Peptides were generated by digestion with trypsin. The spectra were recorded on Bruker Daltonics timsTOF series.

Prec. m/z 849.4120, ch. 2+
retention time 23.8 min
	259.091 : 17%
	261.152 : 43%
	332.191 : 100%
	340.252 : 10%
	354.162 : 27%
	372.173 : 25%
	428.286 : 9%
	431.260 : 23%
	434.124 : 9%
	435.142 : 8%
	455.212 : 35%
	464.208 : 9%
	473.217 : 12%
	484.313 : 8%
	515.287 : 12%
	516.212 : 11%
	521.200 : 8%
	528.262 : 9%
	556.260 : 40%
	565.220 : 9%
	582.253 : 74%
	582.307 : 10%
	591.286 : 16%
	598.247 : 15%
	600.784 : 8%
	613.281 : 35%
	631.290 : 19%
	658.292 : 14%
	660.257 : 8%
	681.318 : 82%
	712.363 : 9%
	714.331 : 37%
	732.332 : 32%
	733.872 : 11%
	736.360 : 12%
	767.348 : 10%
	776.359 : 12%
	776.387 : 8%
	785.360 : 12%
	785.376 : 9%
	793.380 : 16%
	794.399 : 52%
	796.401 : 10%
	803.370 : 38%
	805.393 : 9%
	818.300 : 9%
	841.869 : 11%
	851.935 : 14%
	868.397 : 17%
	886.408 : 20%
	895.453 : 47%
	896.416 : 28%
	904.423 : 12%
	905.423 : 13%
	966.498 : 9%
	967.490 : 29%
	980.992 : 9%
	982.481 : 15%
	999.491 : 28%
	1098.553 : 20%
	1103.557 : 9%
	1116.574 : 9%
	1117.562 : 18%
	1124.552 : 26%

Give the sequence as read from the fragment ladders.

From precursor m/z 849.4120 and charge 2+, the neutral mass comes to 1696.809 Da.

y ions read from the C-terminal end; the starting point is water plus a proton (19.018):
y2 261.152: +242.134 = perhaps E + L/I, or K + N (order unknown)
y3 332.191: +71.039 = A
y4 431.260: +99.069 = V
y5 582.253: +150.993 = C(+47.98)
y6 681.318: +99.065 = V
y7 794.399: +113.081 = L/I
y8 895.453: +101.054 = T
y9 966.498: +71.045 = A
y11 1124.552: +158.054 = perhaps A + S, or G + T (order unknown)
Remainder from the last y ion to MH+: 573.26 = residues not identified by this step

b series | from N-terminus | start H+ (1.007):
b2 259.091: +258.084 = perhaps E + E
b3 372.173: +113.082 = L/I
b4 473.217: +101.044 = T
b6 631.290: +158.073 = perhaps A + S, or G + T (order unknown)
b7 732.332: +101.042 = T
b8 803.370: +71.038 = A
b9 904.423: +101.053 = T
b11 1116.574: +212.151 = perhaps L/I + V (order unknown)

Given the precursor mass, the b ion at 473.217 and the y ion at 1124.552 break bonds that are 101.06 apart: T
Given the precursor mass, the b ion at 631.290 and the y ion at 1124.552 break bonds that are 57.02 apart: G

Reading, N- to C-terminus: <gap 258.084>LTTGTATLVC(triox)VA<gap 242.134> (unresolved stretches are given as masses). L = Leu or Ile.

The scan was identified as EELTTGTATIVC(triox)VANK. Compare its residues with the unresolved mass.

EE accounts for the 258.084 gap (calc. 258.085).
NK accounts for the 242.134 gap (calc. 242.138).
Calculated mass 1696.819 Da; observed 1696.809 Da.

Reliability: 0.90
Peak assignments:
- b2, 259.091
- y2, 261.152
- y3, 332.191
- b3-H2O, 354.162
- b3, 372.173
- y4, 431.260
- b4-H2O, 455.212
- b4, 473.217
- b5-H2O, 556.260
- y5-NH3, 565.220
- y5, 582.253
- b6-H2O, 613.281
- b6, 631.290
- y6, 681.318
- b7-H2O, 714.331
- b7, 732.332
- y15-NH3 2+, 776.387
- b8-H2O, 785.360
- y7, 794.399
- b8, 803.370
- b9-H2O, 886.408
- y8, 895.453
- b9, 904.423
- b9 isotope, 905.423
- y9, 966.498
- b10-H2O, 999.491
- b11-H2O, 1098.553
- b11, 1116.574
- y11, 1124.552